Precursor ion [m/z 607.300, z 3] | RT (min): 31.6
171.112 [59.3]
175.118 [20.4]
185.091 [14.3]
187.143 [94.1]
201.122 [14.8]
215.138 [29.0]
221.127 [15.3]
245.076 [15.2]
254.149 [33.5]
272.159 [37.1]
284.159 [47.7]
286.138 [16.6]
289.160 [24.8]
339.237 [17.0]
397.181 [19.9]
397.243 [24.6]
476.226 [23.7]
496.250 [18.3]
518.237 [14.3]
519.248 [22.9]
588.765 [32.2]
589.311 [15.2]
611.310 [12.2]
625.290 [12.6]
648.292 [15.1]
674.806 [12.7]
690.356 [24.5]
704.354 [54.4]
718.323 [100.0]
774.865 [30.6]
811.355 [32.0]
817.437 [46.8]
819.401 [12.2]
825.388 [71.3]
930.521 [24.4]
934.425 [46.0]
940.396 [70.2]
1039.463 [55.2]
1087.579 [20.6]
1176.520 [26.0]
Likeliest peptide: not identified

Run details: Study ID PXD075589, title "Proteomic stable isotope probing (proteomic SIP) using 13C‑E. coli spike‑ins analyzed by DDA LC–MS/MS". Sample details: organism: mouse gut microbiome with Escherichia coli spike-in; material: feces peptides spiked with E. coli peptides; treatment: 13C-labeled E. coli peptide spike-in; dose: 50 atom% 13C. Proteolysis was carried out with trypsin. Run on Orbitrap Fusion, fragmented with HCD.